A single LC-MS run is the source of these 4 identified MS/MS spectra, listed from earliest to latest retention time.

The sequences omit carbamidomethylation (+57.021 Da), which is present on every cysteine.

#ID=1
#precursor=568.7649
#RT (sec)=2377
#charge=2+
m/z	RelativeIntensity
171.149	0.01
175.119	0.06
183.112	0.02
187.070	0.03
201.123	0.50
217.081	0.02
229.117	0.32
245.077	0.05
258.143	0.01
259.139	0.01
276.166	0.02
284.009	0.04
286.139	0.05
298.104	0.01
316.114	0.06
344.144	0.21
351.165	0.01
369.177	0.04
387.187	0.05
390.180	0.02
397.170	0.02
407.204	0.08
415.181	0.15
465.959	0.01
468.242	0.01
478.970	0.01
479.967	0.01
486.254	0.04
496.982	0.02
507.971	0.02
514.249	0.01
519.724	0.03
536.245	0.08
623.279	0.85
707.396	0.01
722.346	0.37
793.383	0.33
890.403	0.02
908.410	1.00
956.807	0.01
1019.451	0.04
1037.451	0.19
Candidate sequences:
  VEDAVSEMTR, 0.99
Calculated mass: 1135.5179 Da | Protein: Phosphoserine phosphatase (PSPH, P78330)
Peak annotations: y1 = 175.119, internal DA = 187.070, a2 = 201.123, internal SE = 217.081, b2 = 229.117, internal ED = 245.077, internal AVS = 258.143, y2-NH3 = 259.139, y2 = 276.166, internal DAV = 286.139, internal EDA-H2O = 298.104, internal EDA = 316.114, b3 = 344.144, a4 = 387.187, y3-NH3 = 390.180, b4-H2O = 397.170, y3 = 407.204, b4 = 415.181, a5 = 486.254, b5 = 514.249, y4 = 536.245, y5 = 623.279, y6 = 722.346, y7 = 793.383, y8-H2O = 890.403, y8 = 908.410, y9-H2O = 1019.451, y9 = 1037.451

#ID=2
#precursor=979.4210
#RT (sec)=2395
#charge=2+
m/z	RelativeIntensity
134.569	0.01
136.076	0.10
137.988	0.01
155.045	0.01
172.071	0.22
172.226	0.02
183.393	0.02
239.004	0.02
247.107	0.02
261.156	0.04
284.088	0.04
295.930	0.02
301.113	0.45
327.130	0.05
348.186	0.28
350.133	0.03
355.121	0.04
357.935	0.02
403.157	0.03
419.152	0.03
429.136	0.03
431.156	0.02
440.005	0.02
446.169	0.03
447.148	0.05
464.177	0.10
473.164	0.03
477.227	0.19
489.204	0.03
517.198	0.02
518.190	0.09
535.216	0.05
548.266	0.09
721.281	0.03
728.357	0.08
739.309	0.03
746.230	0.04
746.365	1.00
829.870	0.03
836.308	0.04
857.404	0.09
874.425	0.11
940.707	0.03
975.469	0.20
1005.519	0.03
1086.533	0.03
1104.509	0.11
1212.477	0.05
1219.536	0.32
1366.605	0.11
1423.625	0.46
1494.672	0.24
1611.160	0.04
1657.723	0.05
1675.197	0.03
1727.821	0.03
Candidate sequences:
  NGEYAGFDETQPTAESGGK, 0.99
Calculated mass: 1956.8337 Da | Protein: Phosphoserine phosphatase (PSPH, P78330)
Peak annotations: immonium Y = 136.076, b2-NH3 = 155.045, b2 = 172.071, y3 = 261.156, b3-NH3 = 284.088, b3 = 301.113, y4 = 348.186, internal GEY = 350.133, b4-H2O = 446.169, b4-NH3 = 447.148, b4 = 464.177, y5 = 477.227, b5-H2O = 517.198, b5-NH3 = 518.190, b5 = 535.216, y6 = 548.266, y8-H2O = 728.357, b7 = 739.309, y8 = 746.365, b8-H2O = 836.308, y9-NH3 = 857.404, y9 = 874.425, y10 = 975.469, y11 = 1104.509, b11 = 1212.477, y12 = 1219.536, y13 = 1366.605, y14 = 1423.625, y15 = 1494.672, y16 = 1657.723

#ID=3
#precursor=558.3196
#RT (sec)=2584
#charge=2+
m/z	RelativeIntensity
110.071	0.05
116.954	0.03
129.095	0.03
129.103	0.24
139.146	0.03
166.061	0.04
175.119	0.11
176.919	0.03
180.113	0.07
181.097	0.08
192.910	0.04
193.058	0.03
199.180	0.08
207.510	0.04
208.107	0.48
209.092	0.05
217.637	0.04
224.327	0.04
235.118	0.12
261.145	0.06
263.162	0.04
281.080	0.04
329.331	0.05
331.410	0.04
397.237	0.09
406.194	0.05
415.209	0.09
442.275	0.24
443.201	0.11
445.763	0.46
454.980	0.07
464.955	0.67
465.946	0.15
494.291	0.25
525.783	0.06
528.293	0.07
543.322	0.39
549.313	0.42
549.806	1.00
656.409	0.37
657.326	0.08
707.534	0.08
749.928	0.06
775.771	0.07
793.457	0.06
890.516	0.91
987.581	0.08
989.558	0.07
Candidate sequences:
  QPPHLTPGIR, 0.99
Calculated mass: 1114.6247 Da | Protein: Phosphoserine phosphatase (PSPH, P78330)
Peak annotations: immonium H = 110.071, y1 = 175.119, b2-H2O = 208.107, b2-NH3 = 209.092, internal PH = 235.118, y5-H2O++ = 263.162, y7++ = 397.237, y4 = 442.275, b4-NH3 = 443.201, y8++ = 445.763, y9++ = 494.291, y5 = 543.322, prec-H2O++ = 549.313, prec-NH3++ = 549.806, y6 = 656.409, b6-NH3 = 657.326, y7 = 793.457, y8 = 890.516, y9 = 987.581

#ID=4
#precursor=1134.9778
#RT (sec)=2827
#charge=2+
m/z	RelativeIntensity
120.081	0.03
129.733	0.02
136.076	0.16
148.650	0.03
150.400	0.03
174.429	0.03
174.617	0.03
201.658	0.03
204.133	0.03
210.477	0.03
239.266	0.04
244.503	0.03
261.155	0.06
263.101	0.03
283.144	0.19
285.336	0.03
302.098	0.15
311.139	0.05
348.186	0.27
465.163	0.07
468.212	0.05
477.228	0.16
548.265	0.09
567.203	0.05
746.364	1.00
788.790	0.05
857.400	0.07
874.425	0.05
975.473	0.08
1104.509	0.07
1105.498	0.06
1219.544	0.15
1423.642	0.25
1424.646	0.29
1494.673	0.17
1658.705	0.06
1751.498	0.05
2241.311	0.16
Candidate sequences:
  YFN[+0.9840]GEYAGFDETQPTAESGGK, 0.99
Calculated mass: 2267.9495 Da | Protein: Phosphoserine phosphatase (PSPH, P78330)
Peak annotations: immonium F = 120.081, immonium Y = 136.076, y2 = 204.133, y3 = 261.155, internal FN[+0.9840] = 263.101, a2 = 283.144, internal N[+0.9840]GE = 302.098, b2 = 311.139, y4 = 348.186, internal N[+0.9840]GEY = 465.163, y5 = 477.228, y6 = 548.265, y8 = 746.364, y9-NH3 = 857.400, y9 = 874.425, y10 = 975.473, y11 = 1104.509, y12 = 1219.544, y14 = 1423.642, y14 iso1 = 1424.646, y15 = 1494.673

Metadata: Species sampled: Homo sapiens. MS2 fragmentation method: HCD.